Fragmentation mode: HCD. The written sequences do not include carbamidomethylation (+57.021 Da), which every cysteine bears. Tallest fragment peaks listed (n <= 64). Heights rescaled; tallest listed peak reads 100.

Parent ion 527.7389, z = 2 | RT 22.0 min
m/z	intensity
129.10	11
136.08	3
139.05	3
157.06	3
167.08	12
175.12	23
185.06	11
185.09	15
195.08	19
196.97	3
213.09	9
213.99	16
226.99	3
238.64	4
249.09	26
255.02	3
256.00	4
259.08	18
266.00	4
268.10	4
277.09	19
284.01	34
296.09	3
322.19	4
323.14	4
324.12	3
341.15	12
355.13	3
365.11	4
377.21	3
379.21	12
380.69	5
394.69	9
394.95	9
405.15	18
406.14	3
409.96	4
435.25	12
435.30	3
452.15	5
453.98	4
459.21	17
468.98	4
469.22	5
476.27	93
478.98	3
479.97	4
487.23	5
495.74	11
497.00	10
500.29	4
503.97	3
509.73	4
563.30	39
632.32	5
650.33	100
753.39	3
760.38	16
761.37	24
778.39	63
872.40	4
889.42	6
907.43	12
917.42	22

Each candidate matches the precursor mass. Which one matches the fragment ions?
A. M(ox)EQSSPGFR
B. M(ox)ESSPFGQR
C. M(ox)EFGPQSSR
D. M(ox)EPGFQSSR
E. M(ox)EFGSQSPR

M(ox)EQSSPGFR, listed as A. Matches among the b and y ions: 11 for A, 4 for B, 4 for C, 4 for D and 4 for E.

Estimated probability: 99%
Peak labels: internal SP-H2O 167.08 | y1 175.12 | internal SP 185.09 | b2-CH4SO 213.09 | y4²⁺ 238.64 | a2 249.09 | b2-H2O 259.08 | b2 277.09 | y2 322.19 | b3-CH4SO 341.15 | y3 379.21 | y7-H2O²⁺ 380.69 | b3 405.15 | y4 476.27 | precursor-CH4SO²⁺ 495.74 | y5 563.30 | y6-H2O 632.32 | y6 650.33 | y7-H2O 760.38 | y7-NH3 761.37 | y7 778.39 | y8-H2O 889.42 | y8 907.43